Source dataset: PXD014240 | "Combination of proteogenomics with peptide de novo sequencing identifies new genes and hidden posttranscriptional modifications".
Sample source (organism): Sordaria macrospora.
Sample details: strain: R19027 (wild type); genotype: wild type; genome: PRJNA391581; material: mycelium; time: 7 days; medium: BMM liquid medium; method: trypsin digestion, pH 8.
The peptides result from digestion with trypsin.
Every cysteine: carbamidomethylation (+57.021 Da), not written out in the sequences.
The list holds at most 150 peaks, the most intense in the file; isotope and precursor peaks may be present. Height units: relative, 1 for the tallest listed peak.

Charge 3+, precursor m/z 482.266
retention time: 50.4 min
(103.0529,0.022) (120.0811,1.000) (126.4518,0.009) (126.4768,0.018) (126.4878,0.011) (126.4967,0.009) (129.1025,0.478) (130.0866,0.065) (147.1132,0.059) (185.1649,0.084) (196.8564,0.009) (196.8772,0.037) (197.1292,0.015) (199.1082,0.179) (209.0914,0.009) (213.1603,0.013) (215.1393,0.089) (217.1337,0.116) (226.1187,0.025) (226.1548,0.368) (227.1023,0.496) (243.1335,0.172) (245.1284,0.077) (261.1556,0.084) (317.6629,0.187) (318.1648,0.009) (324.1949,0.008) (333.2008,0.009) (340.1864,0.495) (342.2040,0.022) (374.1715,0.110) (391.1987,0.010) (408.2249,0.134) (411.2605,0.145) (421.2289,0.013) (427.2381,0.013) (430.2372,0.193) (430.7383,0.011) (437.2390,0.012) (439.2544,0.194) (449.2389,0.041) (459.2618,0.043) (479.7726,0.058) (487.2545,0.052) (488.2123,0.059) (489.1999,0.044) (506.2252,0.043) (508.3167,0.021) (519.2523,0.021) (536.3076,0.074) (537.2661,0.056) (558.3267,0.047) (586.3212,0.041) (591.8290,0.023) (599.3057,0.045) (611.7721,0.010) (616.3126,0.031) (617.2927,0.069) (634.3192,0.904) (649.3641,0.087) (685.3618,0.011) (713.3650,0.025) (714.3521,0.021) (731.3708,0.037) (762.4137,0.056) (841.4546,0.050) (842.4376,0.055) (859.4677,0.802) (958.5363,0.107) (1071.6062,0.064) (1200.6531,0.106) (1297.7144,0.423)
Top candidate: FPELVPKPEFNK
ID confidence: 0.99
Modifications: none | Intensity explained: 92% | Backbone bonds with an ion: 11 of 11 | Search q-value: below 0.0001 | From protein: Acyl-protein thioesterase 1 (SMACR_05471, A0A8S8ZH91) | Residues: 159-170 | Measured neutral mass: 1443.776 Da
Peak labels: 147.1132 is y1 +K, 261.1556 is y2 +N, 408.2249 is y3 +F, 537.2661 is y4 +E, 634.3192 is y5 +P, 317.6629 is y5++, 762.4137 is y6 +K, 859.4677 is y7 +P, 430.2372 is y7++, 958.5363 is y8 +V, 479.7726 is y8++, 536.3076 is y9++ +L, 1200.6531 is y10 +E, 1297.7144 is y11 +P, 649.3641 is y11++, 245.1284 is b2 +FP, 374.1715 is b3 +E, 487.2545 is b4 +L, 586.3212 is b5 +V, 129.1025 is y1-H2O, 130.0866 is y1-NH3, 391.1987 is y3-NH3, 519.2523 is y4-H2O, 616.3126 is y5-H2O, 617.2927 is y5-NH3, 841.4546 is y7-H2O, 842.4376 is y7-NH3, 421.2289 is y7-H2O++, 591.8290 is y10-H2O++, 217.1337 is a2, 459.2618 is a4, 558.3267 is a5, 185.1649 is int. LV-CO, 197.1292 is int. VP, 199.1082 is int. PE-CO, 209.0914 is int. PE-H2O, 213.1603 is int. LV, 215.1393 is int. EL-CO, 226.1548 is int. PK, 227.1023 is int. PE, 243.1335 is int. EL, 340.1864 is int. PEL, 342.2040 is int. ELV, 439.2544 is int. PELV, 488.2123 is int. PEFN, 713.3650 is int. PKPEFN, 120.0811 is immonium F, 318.1648 is y5++ isotope, 430.7383 is y7++ isotope